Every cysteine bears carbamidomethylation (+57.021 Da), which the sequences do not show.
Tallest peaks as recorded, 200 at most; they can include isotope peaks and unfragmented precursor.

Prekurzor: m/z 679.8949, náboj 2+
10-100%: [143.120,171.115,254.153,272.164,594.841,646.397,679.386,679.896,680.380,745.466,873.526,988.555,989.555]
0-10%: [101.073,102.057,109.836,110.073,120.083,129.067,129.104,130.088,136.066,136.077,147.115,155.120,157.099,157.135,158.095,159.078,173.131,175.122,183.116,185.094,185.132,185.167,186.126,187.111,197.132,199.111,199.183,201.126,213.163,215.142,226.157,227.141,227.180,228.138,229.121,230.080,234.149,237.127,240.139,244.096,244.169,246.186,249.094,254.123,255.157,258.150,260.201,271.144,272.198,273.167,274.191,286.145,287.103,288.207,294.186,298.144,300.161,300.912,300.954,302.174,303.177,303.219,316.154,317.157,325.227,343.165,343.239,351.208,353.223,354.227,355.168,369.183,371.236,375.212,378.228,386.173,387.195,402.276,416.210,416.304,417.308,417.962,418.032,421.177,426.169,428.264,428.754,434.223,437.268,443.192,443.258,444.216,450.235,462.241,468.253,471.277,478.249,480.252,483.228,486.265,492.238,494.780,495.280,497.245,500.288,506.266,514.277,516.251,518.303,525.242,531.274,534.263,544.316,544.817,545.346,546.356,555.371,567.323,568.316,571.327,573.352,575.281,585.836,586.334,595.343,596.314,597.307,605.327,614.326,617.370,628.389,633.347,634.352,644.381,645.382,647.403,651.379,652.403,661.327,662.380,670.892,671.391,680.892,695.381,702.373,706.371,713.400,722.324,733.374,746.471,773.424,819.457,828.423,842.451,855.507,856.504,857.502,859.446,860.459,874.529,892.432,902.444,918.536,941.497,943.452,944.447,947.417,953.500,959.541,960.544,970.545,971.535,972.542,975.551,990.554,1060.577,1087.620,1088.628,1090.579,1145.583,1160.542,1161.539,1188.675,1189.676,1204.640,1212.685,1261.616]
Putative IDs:
1) GLTVDQVTELRK, very strong, 99%
Theoretical neutral mass: 1357.7565 Da | Precursor error: +13.8 ppm | Share of listed intensity explained: 57% | Bond coverage: 11 of 11 | Source protein: Large ribosomal subunit protein uL10 (rplJ, A0AAW9JVB0) | Location: 33-44 | Stretches of unproven order: none
Annotation:
- immonium Q, 101.07
- immonium E, 102.06
- y1-H2O, 129.10
- y1-NH3, 130.09
- a2, 143.12
- y1, 147.12
- b2, 171.12
- int. TV-CO, 173.13
- int. TV-H2O, 183.12
- int. LT-H2O, 197.13
- int. TV, 201.13
- int. LT, 215.14
- int. QV, 228.14
- int. DQ, 244.10
- a3, 244.17
- b3-H2O, 254.15
- b3-H2O iso1, 255.16
- b3, 272.16
- b3 iso1, 273.17
- int. TVD-H2O, 298.14
- y2, 303.22
- int. TVD, 316.15
- int. TVD iso1, 317.16
- int. VDQ, 343.17
- a4, 343.24
- b4-H2O, 353.22
- b4-H2O iso1, 354.23
- b4, 371.24
- y3, 416.30
- y3 iso1, 417.31
- y7-H2O++, 428.26
- y7-NH3++, 428.75
- y7++, 437.27
- int. VTEL, 443.26
- int. TVDQ, 444.22
- b5-H2O, 468.25
- b5, 486.27
- y8++, 494.78
- y8++ iso1, 495.28
- int. TELR, 500.29
- y9++, 544.32
- y9++ iso1, 544.82
- y4, 545.35
- y10-H2O++, 585.84
- y10-H2O++ iso1, 586.33
- y10++, 594.84
- y10++ iso1, 595.34
- b6-H2O, 596.31
- b6, 614.33
- y5-H2O, 628.39
- y5, 646.40
- y5 iso1, 647.40
- y11++, 651.38
- precursor-H2O++, 670.89
- precursor-H2O++ iso1, 671.39
- precursor++, 679.90
- b7-H2O, 695.38
- y6, 745.47
- y6 iso1, 746.47
- y7-NH3, 856.50
- y7-NH3 iso1, 857.50
- y7, 873.53
- y7 iso1, 874.53
- y8-H2O, 970.55
- y8-NH3, 971.54
- y8-NH3 iso1, 972.54
- y8, 988.56
- y8 iso1, 989.56
- y8 iso2, 990.55
- y9, 1087.62
- y9 iso1, 1088.63
- y10, 1188.68
- y10 iso1, 1189.68

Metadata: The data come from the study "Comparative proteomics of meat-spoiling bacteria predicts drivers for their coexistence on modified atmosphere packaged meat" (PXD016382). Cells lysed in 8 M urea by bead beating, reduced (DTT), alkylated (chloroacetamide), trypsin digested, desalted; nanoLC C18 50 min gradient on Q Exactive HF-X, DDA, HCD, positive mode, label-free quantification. Sample conditions: material: bacterial cells; medium: meat simulation medium; time: exponential growth phase. Peptides were generated by digestion with trypsin. How were the spectra acquired? On Q Exactive HF-X, using HCD.